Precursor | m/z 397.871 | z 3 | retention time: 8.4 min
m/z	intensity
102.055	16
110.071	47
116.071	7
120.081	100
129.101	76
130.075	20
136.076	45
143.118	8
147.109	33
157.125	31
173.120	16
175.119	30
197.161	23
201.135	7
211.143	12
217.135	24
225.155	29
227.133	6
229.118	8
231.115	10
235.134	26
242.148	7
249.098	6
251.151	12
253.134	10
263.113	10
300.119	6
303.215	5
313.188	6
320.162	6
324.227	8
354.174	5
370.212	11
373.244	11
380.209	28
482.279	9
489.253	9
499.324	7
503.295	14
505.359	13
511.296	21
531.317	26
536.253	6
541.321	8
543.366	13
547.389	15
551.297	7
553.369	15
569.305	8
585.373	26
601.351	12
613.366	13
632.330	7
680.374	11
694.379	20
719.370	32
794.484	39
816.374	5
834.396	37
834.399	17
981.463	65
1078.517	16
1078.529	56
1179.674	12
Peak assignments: y1 +R = 175.119, y2 +K = 303.215, y4 +EA = 503.295, y5 +E = 632.330, y6 +S = 719.370, y7 +D = 834.396, y8 +F = 981.463, y9 +P = 1078.517, b2 +LP = 211.143, immonium E = 102.055, immonium F = 120.081
Peptide call: LPFDSEEAKR, 99%
Modifications: none; Molecular formula: C52H82N14O18; Monoisotopic mass: 1190.5932 Da; Explained intensity: 27%; Bonds covered: 8 of 9; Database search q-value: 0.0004; Observed mass: 1190.591 Da; Residues whose order the peaks leave open: E7-A8

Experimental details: Digestion protease: trypsin.